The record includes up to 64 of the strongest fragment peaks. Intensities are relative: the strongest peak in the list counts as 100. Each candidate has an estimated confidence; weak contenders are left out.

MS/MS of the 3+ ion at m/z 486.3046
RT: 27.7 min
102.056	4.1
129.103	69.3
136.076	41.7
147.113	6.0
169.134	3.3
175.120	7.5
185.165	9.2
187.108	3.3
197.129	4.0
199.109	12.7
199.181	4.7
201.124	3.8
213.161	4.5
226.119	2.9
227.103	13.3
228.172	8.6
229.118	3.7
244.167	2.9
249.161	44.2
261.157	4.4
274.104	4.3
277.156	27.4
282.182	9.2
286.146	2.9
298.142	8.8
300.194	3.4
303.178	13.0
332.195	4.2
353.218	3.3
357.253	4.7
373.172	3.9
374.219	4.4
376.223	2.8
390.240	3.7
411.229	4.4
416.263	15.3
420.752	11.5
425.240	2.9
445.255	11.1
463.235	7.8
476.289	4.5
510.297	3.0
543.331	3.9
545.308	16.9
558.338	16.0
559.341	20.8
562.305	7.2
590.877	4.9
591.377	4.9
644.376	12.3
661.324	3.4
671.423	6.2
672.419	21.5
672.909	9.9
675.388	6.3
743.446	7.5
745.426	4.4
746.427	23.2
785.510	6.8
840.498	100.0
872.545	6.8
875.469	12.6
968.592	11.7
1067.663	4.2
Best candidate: IYLVKPVVEIGAR
Assignment confidence: 99%
Other possibilities: -
Mods: none; Calculated monoisotopic mass: 1455.8813 Da; Precursor error: +7.3 ppm; Backbone bonds with an ion: 10 of 12; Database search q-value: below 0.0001; Neutral mass: 1455.892 Da; Residues the ladder does not order: I1-Y2, G11-A12
Fragment ions:
102.056	4.1 immonium E
129.103	69.3 n/a
136.076	41.7 immonium Y
147.113	6.0 n/a
169.134	3.3 internal-PV-CO
175.120	7.5 y1
185.165	9.2 internal-LV-CO
187.108	3.3 n/a
197.129	4.0 internal-PV
199.109	12.7 n/a
199.181	4.7 n/a
201.124	3.8 internal-VE-CO
213.161	4.5 internal-LV
226.119	2.9 n/a
227.103	13.3 n/a
228.172	8.6 internal-VK
229.118	3.7 internal-VE
244.167	2.9 n/a
249.161	44.2 a2
261.157	4.4 n/a
274.104	4.3 n/a
277.156	27.4 b2
282.182	9.2 n/a
286.146	2.9 n/a
298.142	8.8 n/a
300.194	3.4 n/a
303.178	13.0 y3
332.195	4.2 n/a
353.218	3.3 n/a
357.253	4.7 n/a
373.172	3.9 n/a
374.219	4.4 n/a
376.223	2.8 internal-YLV
390.240	3.7 b3
411.229	4.4 n/a
416.263	15.3 y4
420.752	11.5 y8++
425.240	2.9 internal-PVVE
445.255	11.1 n/a
463.235	7.8 n/a
476.289	4.5 y9-NH3++
510.297	3.0 n/a
543.331	3.9 n/a
545.308	16.9 y5
558.338	16.0 n/a
559.341	20.8 n/a
562.305	7.2 n/a
590.877	4.9 y11++
591.377	4.9 y11++ 13C
644.376	12.3 y6
661.324	3.4 n/a
671.423	6.2 n/a
672.419	21.5 n/a
672.909	9.9 n/a
675.388	6.3 n/a
743.446	7.5 y7
745.426	4.4 n/a
746.427	23.2 n/a
785.510	6.8 n/a
840.498	100.0 y8
872.545	6.8 n/a
875.469	12.6 n/a
968.592	11.7 y9
1067.663	4.2 y10
Likely also present: VSLILAAAGR (2+, m/z 485.81): 187.108 b2 | 300.194 b3 | 374.219 y4 | 445.255 y5 | 558.338 y6 | 671.423 y7

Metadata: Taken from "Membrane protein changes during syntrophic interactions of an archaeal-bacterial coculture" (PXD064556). The study covers Nitratidesulfovibrio vulgaris str. Hildenborough and Methanococcus maripaludis S2. Sample conditions: material: whole cells; medium: CCMA medium, anaerobic, 37 °C; time: stationary phase. Proteins were subjected to digestion with trypsin. Instrument = Orbitrap Exploris 480; fragmentation = HCD.